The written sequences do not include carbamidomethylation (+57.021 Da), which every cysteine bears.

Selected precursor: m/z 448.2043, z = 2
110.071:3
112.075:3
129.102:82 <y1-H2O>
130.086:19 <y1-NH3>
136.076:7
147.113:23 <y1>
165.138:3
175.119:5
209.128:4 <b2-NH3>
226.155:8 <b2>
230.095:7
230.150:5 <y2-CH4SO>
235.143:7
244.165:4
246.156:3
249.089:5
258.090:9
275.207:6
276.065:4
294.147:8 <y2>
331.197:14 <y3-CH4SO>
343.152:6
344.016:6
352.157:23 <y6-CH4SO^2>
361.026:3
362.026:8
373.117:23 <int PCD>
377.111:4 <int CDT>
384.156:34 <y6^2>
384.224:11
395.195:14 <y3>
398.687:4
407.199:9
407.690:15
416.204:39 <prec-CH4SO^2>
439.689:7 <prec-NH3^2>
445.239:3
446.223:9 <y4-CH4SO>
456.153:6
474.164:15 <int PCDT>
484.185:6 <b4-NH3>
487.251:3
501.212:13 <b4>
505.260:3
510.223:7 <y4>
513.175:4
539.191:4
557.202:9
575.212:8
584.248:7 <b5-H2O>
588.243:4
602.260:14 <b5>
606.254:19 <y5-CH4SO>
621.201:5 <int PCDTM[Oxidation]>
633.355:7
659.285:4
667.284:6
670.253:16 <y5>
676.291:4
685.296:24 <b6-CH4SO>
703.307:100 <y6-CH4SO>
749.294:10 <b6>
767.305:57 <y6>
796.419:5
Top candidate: KPCDTM[Oxidation]K, probability 99%
Modified residues: oxidation on M6
Elemental formula: C35H62N10O13S2
Monoisotopic mass: 894.3939 Da
Precursor error: +0.1 ppm
Share of listed intensity explained: 75%
Bonds covered: 6 of 6
Residues whose order the peaks leave open: none

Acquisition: Organism(s): Homo sapiens. Sample details: clinical group: histologically normal; time: adult; material: frontal cortex; extract: basic reversed-phase peptide fractionation; method: basic reversed-phase fractionation, LTQ Orbitrap Elite; fraction: 03. Peptides were produced with trypsin as the protease. Tandem mass spectra were obtained by HCD.